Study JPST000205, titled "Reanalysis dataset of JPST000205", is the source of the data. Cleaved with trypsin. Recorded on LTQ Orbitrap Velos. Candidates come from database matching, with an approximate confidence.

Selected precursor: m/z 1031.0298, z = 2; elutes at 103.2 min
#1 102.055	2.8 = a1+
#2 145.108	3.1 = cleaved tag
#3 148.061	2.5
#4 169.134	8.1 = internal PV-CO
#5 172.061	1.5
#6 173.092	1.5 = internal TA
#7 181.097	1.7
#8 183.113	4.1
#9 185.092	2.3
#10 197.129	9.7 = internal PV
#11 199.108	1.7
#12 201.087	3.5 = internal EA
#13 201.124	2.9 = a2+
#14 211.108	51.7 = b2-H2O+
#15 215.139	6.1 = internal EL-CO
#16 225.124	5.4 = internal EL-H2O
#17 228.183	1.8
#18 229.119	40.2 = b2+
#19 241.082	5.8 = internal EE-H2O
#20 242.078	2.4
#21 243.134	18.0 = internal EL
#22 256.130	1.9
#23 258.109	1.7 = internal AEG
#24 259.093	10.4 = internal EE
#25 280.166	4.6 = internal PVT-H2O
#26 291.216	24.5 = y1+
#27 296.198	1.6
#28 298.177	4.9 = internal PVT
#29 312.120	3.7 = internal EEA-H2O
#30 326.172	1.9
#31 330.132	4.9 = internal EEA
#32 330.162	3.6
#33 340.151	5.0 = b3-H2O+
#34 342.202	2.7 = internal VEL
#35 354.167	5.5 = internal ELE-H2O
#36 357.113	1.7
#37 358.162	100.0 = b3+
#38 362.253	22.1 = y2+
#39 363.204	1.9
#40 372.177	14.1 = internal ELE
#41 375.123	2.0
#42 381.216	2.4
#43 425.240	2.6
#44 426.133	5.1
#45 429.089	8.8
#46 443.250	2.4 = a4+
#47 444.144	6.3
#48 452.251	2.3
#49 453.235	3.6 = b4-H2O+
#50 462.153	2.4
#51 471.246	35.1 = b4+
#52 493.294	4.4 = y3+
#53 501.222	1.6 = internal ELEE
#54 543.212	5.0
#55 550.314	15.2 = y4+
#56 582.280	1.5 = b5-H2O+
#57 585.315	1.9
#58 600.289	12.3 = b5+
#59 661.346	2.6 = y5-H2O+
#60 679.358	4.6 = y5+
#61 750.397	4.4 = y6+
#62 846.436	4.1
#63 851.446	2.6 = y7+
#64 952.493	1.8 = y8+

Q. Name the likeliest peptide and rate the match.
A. (ac)-SVELEEALPVTTAEGMAK(itraq4) 99%

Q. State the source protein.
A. Histone H1.10 (H1-10, Q92522), residues 2 to 19.

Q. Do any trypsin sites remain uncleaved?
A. No site was missed.

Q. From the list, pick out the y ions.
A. y1, y2, y3, y4, y5, y6, y7 and y8.